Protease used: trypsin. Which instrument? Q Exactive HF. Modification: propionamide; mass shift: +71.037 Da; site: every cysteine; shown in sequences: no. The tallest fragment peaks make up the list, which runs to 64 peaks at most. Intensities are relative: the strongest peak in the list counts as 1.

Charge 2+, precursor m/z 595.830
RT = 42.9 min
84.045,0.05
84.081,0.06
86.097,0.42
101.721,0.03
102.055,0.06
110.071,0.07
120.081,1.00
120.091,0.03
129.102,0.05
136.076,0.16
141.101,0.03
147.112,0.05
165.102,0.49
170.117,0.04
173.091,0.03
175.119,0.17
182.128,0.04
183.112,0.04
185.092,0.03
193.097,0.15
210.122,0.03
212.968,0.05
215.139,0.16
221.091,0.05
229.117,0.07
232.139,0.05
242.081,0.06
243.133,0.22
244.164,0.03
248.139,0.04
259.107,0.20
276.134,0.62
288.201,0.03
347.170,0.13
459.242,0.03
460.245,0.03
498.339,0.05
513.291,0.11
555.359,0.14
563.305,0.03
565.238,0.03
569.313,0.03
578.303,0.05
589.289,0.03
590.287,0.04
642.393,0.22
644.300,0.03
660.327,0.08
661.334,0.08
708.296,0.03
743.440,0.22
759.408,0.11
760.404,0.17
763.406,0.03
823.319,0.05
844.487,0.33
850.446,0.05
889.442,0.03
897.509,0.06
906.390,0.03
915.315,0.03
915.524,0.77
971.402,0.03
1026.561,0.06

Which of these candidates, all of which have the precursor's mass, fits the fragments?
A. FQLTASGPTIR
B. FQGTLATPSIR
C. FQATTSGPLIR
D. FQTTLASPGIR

The answer is C, FQATTSGPLIR.

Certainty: almost certain, 99%
Fragment annotation: 84.045 imm. Q-NH3; 86.097 imm. L/I; 120.081 imm. F; 173.091 int. AT; 175.119 y1+; 248.139 a2+; 259.107 b2-NH3+; 276.134 b2+; 288.201 y2+; 347.170 b3+; 498.339 y4+; 513.291 y10-H2O++; 555.359 y5+; 642.393 y6+; 743.440 y7+; 844.487 y8+; 897.509 y9-H2O+; 915.524 y9+; 1026.561 y10-NH3+